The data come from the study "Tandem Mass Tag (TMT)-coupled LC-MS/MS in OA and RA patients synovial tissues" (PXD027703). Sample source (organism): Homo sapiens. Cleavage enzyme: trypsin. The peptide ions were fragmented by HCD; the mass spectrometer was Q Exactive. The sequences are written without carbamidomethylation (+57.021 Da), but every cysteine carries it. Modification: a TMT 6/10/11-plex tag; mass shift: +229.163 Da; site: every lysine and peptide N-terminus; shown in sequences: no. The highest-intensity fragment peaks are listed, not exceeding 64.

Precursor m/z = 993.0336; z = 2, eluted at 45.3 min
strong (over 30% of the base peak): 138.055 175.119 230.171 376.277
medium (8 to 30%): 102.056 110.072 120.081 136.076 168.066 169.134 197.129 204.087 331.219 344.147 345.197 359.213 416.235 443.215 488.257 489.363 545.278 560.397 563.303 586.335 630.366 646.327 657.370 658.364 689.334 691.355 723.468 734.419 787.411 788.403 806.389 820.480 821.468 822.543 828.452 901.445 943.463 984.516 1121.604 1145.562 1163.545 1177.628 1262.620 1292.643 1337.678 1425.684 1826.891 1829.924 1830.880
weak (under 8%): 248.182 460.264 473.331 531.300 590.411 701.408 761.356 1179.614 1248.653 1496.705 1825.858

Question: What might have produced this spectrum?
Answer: EEGIENFDVYAIK, 99%

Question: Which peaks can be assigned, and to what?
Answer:
  376.277 y1 +K
  489.363 y2 +I
  560.397 y3 +A
  723.468 y4 +Y
  822.543 y5 +V
  359.213 b1 +E
  488.257 b2 +E
  545.278 b3 +G
  658.364 b4 +I
  787.411 b5 +E
  901.445 b6 +N
  1163.545 b8 +FD
  1262.620 b9 +V
  1425.684 b10 +Y
  1496.705 b11 +A
  331.219 a1
  460.264 a2
  630.366 a4
  984.516 precursor-NH3 2+
  102.056 Imm-E
  120.081 Imm-F
  136.076 Imm-Y
  230.171 tag ion

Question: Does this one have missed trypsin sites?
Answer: Missed cleavages: none.

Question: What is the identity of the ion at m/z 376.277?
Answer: The ion observed at m/z 376.277 is y1. It represents the last residue (K), charge 1+.

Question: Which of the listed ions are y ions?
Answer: y1, y2, y3, y4 and y5.

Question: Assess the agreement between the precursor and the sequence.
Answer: The theoretical value, m/z 993.0352, yields a relative error of -1.6 ppm.